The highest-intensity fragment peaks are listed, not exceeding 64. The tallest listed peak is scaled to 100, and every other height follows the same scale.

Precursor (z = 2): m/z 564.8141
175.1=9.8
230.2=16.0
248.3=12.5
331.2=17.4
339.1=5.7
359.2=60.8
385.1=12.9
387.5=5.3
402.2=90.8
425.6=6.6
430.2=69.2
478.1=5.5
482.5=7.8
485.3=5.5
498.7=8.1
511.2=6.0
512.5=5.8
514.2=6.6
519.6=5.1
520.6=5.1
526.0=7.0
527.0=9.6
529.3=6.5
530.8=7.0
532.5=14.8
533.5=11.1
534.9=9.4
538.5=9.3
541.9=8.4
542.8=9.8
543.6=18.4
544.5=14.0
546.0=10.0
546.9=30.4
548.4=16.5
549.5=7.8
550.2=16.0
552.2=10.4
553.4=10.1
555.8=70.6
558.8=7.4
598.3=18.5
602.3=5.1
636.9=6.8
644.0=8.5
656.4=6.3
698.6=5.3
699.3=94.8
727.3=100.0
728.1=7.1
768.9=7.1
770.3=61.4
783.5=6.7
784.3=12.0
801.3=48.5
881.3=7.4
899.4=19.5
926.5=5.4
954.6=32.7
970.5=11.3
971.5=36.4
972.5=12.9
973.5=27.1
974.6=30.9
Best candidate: (tmt)-EAPAEGK(ac)R [0.99]
Modified residues: a TMT 6/10/11-plex tag on the N-terminus and acetylation on K7
Molecular formula: C45[13C]4H82N13[15N]O16
Backbone bonds with an ion: 7 of 7
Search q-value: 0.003
Organism: Homo sapiens
Neutral mass: 1127.614 Da
Order not shown by the fragments: none
Annotation: 175.1: y1+ | 602.3: y5+ | 699.3: y6+ | 770.3: y7+ | 359.2: b1+ | 430.2: b2+ | 598.3: b4+ | 727.3: b5+ | 784.3: b6+ | 954.6: b7+ | 385.1: y3-NH3+ | 514.2: y4-NH3+ | 331.2: a1+ | 926.5: a7+ | 402.2: y3+ or a2+ | 555.8: precursor-H2O++ | 728.1: b5+ 13C

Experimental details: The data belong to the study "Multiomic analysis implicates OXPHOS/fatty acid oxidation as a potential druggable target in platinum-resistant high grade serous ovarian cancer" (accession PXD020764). The sample was sourced from Homo sapiens. Recorded for this sample: material: cells; health: high grade serous ovarian cancer; extract: acetyl-lysine peptide enrichment (acetylome); multiplexed conditions: cell line pairs (platinum-sensitive and resistant), carboplatin 8 h, 24 h or vehicle, plus bridge channel. The digesting enzyme was trypsin. The measurements used Orbitrap Fusion as the mass spectrometer and CID for fragmentation. Fragment m/z values are accurate only to about 0.5.